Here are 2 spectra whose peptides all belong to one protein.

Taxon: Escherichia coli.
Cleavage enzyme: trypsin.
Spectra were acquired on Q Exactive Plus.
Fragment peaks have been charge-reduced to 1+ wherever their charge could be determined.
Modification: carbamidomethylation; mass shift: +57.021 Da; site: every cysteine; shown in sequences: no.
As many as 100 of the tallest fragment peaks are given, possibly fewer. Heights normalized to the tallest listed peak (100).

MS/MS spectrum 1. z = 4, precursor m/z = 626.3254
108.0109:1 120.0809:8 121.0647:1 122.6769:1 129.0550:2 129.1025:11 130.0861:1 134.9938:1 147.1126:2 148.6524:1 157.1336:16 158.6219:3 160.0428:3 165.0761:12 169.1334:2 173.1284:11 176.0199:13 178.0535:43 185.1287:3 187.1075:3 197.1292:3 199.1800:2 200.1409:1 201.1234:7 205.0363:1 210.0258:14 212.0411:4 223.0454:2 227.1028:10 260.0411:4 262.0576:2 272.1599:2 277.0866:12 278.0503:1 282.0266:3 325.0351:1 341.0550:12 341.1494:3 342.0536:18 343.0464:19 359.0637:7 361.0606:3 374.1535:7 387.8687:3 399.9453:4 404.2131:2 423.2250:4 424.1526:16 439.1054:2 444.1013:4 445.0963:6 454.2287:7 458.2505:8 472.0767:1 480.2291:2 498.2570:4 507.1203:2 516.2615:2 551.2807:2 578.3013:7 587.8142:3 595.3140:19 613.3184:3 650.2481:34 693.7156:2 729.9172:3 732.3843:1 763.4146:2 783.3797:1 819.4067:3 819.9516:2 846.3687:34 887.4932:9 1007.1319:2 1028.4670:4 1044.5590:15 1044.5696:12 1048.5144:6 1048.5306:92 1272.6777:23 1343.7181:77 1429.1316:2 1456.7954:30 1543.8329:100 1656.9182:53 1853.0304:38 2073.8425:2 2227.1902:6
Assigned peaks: 1543.8329 y14, 1343.7181 y12, 1656.9182 y15, 1853.0304 y17, 650.2481 b5, 846.3687 b7, 1456.7954 y13, 1272.6777 y11, 157.1336 int IA-CO, 424.1526 b3, 277.0866 b2, 1044.5696 y9, 129.1025 y1-H2O, 173.1284 int IS-CO, 227.1028 int PE, 120.0809 imm F, 578.3013 y10-H2O²⁺, 201.1234 int IS, 1028.4670 b9-H2O, 423.2250 int PEPV, 185.1287 int IA, 197.1292 int PV, 404.2131 y3, 147.1126 y1, 693.7156 y19³⁺, 169.1334 int PV-CO, 272.1599 int SIA, 819.9516 y15-H2O²⁺, 763.4146 y14-H2O²⁺, 130.0861 y1-NH3, 200.1409 int KA
Candidate: M(ox)EFPEPVISIAVEPKTKADQEK (99%)

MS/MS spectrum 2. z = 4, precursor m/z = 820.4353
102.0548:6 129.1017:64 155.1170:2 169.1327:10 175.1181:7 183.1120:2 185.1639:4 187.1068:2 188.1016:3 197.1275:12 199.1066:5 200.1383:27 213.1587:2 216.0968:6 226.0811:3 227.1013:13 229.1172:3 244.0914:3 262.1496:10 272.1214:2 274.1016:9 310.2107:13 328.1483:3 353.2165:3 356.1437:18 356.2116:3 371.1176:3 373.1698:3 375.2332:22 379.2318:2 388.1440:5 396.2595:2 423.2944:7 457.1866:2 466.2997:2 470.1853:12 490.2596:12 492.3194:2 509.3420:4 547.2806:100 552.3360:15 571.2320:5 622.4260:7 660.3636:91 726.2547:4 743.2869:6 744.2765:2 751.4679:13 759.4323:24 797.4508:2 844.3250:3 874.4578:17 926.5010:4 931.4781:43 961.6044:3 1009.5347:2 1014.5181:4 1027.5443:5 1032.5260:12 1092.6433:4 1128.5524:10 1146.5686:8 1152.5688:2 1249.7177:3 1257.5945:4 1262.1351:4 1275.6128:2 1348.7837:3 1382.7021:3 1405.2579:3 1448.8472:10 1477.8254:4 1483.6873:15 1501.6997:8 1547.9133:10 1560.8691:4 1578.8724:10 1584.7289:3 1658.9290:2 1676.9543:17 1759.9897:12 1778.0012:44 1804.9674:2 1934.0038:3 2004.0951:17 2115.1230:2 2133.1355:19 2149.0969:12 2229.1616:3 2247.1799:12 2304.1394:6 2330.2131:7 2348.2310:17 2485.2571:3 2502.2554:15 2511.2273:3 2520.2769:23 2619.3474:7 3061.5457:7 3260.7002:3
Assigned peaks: 547.2806 y5, 660.3636 y6, 1778.0012 b16, 931.4781 y9, 200.1383 b2, 759.4323 y7, 2520.2769 b23, 375.2332 y3, 2133.1355 b19, 356.1437 int PEE, 874.4578 y8, 2348.2310 b21, 1676.9543 b15, 2004.0951 b18, 1483.6873 y14-H2O, 552.3360 int PVLLE, 2502.2554 b23-H2O, 751.4679 b7, 227.1013 int EP, 310.2107 int PVL, 1759.9897 b16-H2O, 1032.5260 y10, 490.2596 y4, 2247.1799 b20, 197.1275 int PV, 470.1853 int PEEN, 1547.9133 b14, 1128.5524 y11-H2O, 262.1496 y2, 1448.8472 b13, 169.1327 int PV-CO, 274.1016 int TGD, 1501.6997 y14, 1146.5686 y11, 3061.5457 y28-H2O, 622.4260 b6, 2619.3474 b24, 2330.2131 b21-H2O, 175.1181 y1, 423.2944 int PVLL, 102.0548 imm E, 216.0968 int NT, 571.2320 int PEENT, 199.1066 int TP, 388.1440 int NTGD, 509.3420 b5, 1014.5181 y10-H2O, 1257.5945 y12-H2O, 185.1639 int VL-CO, 1092.6433 b10, 229.1172 int VE, 373.1698 int TGDV, 2511.2273 y23-NH3, 188.1016 int NT-CO, 328.1483 int ETP, 2229.1616 b20-H2O, 1584.7289 y15-H2O, 226.0811 int EN-H2O, 961.6044 b9, 244.0914 int EN, 2115.1230 b19-H2O, 183.1120 b2-NH3, 213.1587 int VL, 492.3194 b5-NH3, 1275.6128 y12, 272.1214 int GDV, 396.2595 b4, 379.2318 b4-NH3
Candidate: AKPVLLEPIMKVEVETPEENTGDVIGDLSR (95%)

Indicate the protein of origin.
Elongation factor G (fusA, P0A6N0).

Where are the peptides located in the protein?
MEFPEPVISIAVEPKTKADQEK (409-430), AKPVLLEPIMKVEVETPEENTGDVIGDLSR (608-637).

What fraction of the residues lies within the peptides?
Sequence coverage: 52/704 residues, 7%.